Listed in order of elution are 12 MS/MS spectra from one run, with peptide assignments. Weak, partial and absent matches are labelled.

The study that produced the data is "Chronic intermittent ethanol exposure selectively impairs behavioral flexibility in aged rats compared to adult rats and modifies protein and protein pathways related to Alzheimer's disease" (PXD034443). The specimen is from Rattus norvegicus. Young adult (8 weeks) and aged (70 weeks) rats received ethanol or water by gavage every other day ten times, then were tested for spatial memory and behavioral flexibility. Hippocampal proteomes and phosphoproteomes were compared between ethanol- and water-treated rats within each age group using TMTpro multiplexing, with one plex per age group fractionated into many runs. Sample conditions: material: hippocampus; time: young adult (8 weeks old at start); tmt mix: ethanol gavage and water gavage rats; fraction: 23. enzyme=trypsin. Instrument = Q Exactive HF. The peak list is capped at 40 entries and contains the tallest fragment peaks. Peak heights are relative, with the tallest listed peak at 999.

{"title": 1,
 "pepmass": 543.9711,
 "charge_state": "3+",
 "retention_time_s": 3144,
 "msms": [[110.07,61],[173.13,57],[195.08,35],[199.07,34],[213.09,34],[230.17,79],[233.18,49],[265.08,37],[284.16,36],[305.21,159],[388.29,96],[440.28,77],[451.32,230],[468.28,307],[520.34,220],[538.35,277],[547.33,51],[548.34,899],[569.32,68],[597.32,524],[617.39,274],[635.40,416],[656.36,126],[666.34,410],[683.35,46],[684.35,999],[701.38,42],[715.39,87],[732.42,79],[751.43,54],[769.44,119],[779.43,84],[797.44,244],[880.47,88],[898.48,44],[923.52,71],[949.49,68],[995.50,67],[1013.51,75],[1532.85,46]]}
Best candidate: unidentified

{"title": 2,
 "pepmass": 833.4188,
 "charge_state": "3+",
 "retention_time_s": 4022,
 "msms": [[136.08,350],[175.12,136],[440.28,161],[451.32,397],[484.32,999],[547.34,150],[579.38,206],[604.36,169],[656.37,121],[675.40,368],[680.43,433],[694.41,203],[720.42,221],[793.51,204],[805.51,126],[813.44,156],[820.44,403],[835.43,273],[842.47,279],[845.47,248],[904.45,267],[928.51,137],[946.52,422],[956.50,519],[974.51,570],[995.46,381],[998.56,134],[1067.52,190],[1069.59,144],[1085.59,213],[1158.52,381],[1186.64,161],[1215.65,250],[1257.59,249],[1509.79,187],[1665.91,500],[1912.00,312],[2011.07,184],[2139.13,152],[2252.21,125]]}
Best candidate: [TMTpro]-EIGAC[Carbamidomethyl]C[Carbamidomethyl]YVEC[Carbamidomethyl]SALTQK[TMTpro] at M+1 (99%)
Assignments: 680.43 -> y3+; 451.32 -> y1+; 995.46 -> b6+; 1158.52 -> b7+; 675.40 -> b4+; 136.08 -> imm Y; 835.43 -> b5+; 1257.59 -> b8+; 579.38 -> y2+; 793.51 -> y4+; 604.36 -> b3+; 547.34 -> b2+

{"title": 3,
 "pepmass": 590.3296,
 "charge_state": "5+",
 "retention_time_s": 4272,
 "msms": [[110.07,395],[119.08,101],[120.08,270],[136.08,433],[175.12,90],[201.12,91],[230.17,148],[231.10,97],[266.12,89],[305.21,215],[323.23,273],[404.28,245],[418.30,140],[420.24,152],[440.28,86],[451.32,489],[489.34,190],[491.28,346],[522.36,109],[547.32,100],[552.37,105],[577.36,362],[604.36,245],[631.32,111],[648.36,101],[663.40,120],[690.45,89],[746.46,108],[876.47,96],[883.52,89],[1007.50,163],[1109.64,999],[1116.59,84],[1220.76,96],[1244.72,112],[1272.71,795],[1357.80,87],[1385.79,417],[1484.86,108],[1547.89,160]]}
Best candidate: [TMTpro]-EK[TMTpro]GADYLVTEVENGGSLGS[Dehydrated]K[TMTpro] (40%)
Assignments: 1109.64 -> b5+; 1272.71 -> b6+; 451.32 -> y1+; 136.08 -> imm Y; 1385.79 -> b7+; 577.36 -> y3+; 305.21 -> whole tag; 1244.72 -> a6+; 1484.86 -> b8+; 231.10 -> int TE; 201.12 -> int VT; 690.45 -> y4+; 1357.80 -> a7+

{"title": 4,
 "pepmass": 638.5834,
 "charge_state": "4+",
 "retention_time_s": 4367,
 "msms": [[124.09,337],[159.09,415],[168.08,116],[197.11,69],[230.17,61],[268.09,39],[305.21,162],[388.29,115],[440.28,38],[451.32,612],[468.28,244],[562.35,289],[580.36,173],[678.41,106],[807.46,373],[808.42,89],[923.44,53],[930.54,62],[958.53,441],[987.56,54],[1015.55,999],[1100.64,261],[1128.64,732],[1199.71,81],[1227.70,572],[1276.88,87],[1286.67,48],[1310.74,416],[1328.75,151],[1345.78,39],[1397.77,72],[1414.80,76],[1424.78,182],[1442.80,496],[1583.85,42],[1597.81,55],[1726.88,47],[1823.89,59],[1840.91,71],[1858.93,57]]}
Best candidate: [TMTpro]-YPIEHGIITNWDD[Dehydrated]MEK[TMTpro] (75%); else [TMTpro]-YPIEHGIITNWD[Dehydrated]DMEK[TMTpro] (10%)
Assignments (top candidate): 451.32 -> y1+; 1227.70 -> b8+; 1442.80 -> b10+; 1310.74 -> b9-H2O+; 159.09 -> imm W; 807.46 -> b4+; 562.35 -> y2-H2O+; 468.28 -> b1+; 1424.78 -> b10-H2O+; 580.36 -> y2+; 305.21 -> whole tag; 1328.75 -> b9+; 678.41 -> b3+; 808.42 -> y4+; 1199.71 -> a8+; 1414.80 -> a10+; 1840.91 -> b13+; 1823.89 -> b13-NH3+; 923.44 -> y5+; 1726.88 -> b12-NH3+; 440.28 -> a1+

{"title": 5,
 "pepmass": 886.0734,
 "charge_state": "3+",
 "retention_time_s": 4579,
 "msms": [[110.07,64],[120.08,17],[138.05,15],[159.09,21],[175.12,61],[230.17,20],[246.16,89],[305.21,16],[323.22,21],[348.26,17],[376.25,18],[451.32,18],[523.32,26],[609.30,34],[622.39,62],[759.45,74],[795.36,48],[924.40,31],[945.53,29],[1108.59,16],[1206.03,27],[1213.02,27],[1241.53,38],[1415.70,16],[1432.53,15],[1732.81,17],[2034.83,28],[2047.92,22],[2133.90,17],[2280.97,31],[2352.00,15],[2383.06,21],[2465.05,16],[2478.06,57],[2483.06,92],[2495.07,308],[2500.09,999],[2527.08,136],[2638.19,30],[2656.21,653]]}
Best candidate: [TMTpro]-AFVHWYVGEGMEEGEFSEAR and a sodium ion in place of a proton (+21.982 Da), position not fixed by the fragments (90%)
Assignments: 2656.21 -> prec+; 246.16 -> y2+; 759.45 -> b4+; 110.07 -> imm H; 622.39 -> b3+; 175.12 -> y1+; 795.36 -> y7+; 609.30 -> y5+; 924.40 -> y8+; 2280.97 -> y19+; 945.53 -> b5+; 2034.83 -> y17+; 1206.03 -> b18++; 523.32 -> b2+; 2047.92 -> b15+; 159.09 -> imm W; 376.25 -> b1+; 120.08 -> imm F; 2133.90 -> y18+; 348.26 -> a1+; 1732.81 -> b12+; 1108.59 -> b6+; 305.21 -> whole tag; 1415.70 -> b9+; 1432.53 -> y13-NH3+

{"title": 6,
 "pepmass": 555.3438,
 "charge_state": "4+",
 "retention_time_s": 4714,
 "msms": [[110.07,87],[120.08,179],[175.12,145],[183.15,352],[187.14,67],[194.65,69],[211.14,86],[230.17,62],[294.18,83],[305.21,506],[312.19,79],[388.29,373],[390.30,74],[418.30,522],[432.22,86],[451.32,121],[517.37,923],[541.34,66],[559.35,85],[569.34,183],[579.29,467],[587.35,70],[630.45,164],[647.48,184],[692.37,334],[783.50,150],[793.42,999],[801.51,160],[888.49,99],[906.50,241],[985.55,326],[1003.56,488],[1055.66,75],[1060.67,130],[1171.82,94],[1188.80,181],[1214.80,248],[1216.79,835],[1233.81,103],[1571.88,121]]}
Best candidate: no reliable match

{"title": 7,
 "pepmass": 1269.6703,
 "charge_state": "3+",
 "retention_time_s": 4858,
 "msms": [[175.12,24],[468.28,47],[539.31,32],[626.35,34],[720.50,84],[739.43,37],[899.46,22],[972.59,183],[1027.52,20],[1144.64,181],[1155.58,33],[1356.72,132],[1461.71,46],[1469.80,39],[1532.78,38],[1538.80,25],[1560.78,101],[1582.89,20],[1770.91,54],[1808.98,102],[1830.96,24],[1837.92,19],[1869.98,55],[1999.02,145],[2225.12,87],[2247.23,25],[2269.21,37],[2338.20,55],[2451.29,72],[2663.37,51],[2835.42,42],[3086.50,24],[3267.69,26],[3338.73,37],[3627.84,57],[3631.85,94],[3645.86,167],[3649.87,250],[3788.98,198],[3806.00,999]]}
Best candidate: no confident match

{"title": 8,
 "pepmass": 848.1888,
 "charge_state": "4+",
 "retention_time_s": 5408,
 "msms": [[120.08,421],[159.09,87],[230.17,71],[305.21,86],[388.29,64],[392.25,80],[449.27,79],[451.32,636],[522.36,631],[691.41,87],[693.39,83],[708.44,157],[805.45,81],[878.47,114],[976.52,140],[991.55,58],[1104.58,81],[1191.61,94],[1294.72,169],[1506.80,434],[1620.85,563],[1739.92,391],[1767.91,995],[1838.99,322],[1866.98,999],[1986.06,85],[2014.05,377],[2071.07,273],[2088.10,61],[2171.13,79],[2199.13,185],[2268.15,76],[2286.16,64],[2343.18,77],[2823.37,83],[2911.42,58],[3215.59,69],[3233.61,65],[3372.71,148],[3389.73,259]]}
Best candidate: [TMTpro]-SGPFGQIFRPDNFVFGQSGAGNN[Ammonia-loss]WAK[TMTpro] (45%); else [TMTpro]-SGPFGQIFRPDNFVFGQSGAGN[Ammonia-loss]NWAK[TMTpro] (30%)
Assignments (top candidate): 1866.98 -> b14+; 1767.91 -> b13+; 451.32 -> y1+; 522.36 -> y2+; 1620.85 -> b12+; 1506.80 -> b11+; 120.08 -> imm F; 1739.92 -> a13+; 2014.05 -> b15+; 1838.99 -> a14+; 2071.07 -> b16+; 3389.73 -> prec+; 2199.13 -> b17+; 1294.72 -> b9+; 708.44 -> y3+; 976.52 -> y6+; 878.47 -> b6+; 1191.61 -> y9+; 159.09 -> imm W; 691.41 -> y3-NH3+; 305.21 -> whole tag; 1986.06 -> a15+; 693.39 -> b4+; 1104.58 -> y8+; 805.45 -> y4+; 392.25 -> b1+; 2171.13 -> a17+; 449.27 -> b2+; 2343.18 -> b19+; 2268.15 -> b18-H2O+; 2286.16 -> b18+; 991.55 -> b7+

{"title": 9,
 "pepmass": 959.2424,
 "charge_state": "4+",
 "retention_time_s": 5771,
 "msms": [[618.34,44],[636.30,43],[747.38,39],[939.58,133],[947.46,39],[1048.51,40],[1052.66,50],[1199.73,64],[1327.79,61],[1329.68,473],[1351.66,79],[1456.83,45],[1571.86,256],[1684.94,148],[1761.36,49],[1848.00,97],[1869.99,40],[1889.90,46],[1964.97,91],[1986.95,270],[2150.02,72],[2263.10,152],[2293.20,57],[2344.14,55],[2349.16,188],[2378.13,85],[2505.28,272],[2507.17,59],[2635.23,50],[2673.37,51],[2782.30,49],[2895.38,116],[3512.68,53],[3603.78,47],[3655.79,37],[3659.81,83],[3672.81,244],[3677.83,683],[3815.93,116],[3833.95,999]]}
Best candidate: no peptide assigned

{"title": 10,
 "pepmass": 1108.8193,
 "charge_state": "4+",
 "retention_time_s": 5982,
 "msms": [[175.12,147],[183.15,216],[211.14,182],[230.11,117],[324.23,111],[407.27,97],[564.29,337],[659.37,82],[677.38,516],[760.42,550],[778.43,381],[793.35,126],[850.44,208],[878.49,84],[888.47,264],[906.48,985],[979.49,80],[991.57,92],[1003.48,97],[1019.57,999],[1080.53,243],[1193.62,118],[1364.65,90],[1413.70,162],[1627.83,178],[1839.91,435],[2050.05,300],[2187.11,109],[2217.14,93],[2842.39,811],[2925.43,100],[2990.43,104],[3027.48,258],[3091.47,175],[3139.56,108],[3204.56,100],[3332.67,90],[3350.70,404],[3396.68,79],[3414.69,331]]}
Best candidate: [TMTpro]-N[Deamidated]GSITQIPILTM[Oxidation]PNDDITHPIPDLTGYITEGQIYVDR (70%); else [TMTpro]-N[Deamidated]GSITQIP[Oxidation]ILTMPNDDITHPIPDLTGYITEGQIYVDR (15%)
Assignments (top candidate): 1019.57 -> b7+; 906.48 -> b6+; 2842.39 -> y25+; 760.42 -> b5-H2O+; 677.38 -> b4+; 1839.91 -> y16+; 778.43 -> b5+; 564.29 -> b3+; 2050.05 -> y18+; 888.47 -> b6-H2O+; 1080.53 -> y9+; 183.15 -> int IP-CO; 850.44 -> y7+; 211.14 -> int IP; 1627.83 -> y14+; 1413.70 -> y12+; 175.12 -> y1+; 1193.62 -> y10+; 230.11 -> int TQ; 324.23 -> int IPI; 2187.11 -> y19+; 3139.56 -> y28-CH4SO+; 2925.43 -> y26-CH4SO+; 991.57 -> a7+; 1364.65 -> y24-NH3++; 878.49 -> a6+; 659.37 -> b4-H2O+; 979.49 -> y8+; 3396.68 -> y30-NH3+

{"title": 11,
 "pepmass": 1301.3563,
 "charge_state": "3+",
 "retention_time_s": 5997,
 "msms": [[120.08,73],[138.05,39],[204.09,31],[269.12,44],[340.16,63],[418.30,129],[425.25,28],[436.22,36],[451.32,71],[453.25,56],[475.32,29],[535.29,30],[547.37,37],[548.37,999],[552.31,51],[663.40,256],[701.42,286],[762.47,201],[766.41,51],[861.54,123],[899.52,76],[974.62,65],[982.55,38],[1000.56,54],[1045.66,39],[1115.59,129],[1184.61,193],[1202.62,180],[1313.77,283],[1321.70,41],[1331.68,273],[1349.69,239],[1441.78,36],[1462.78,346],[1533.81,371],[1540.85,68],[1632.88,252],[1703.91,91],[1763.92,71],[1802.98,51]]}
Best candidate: [TMTpro]-SK[TMTpro]DEFPEVYVPTVFENYVADIEVDGK[TMTpro] (60%)
Assignments: 1115.59 -> b14-NH3++; 1703.91 -> b9+; 120.08 -> imm F; 451.32 -> y1+; 1540.85 -> b8+; 1802.98 -> b10+; 1441.78 -> b7+

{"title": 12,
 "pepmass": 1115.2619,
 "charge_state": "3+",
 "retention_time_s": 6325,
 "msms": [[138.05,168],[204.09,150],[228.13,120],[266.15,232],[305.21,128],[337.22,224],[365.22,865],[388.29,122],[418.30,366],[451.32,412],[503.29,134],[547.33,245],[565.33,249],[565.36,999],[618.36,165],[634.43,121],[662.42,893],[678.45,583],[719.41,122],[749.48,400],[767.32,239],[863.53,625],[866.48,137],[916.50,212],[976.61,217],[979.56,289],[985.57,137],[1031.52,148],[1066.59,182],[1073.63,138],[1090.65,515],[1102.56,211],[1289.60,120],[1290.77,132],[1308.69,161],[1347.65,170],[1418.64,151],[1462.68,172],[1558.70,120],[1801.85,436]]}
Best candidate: TVPPAVPGVTFLSGGQSEEEASINLNAINK[TMTpro] (90%)
Assignments: 565.36 -> y2+; 365.22 -> int VPPA; 863.53 -> y5+; 678.45 -> y3+; 1090.65 -> y7+; 451.32 -> y1+; 749.48 -> y4+; 565.33 -> b6+; 547.33 -> b6-H2O+; 266.15 -> int PPA; 976.61 -> y6+; 1066.59 -> b11+; 1073.63 -> y7-NH3+; 1290.77 -> y9+; 305.21 -> whole tag; 719.41 -> b8+; 228.13 -> int IN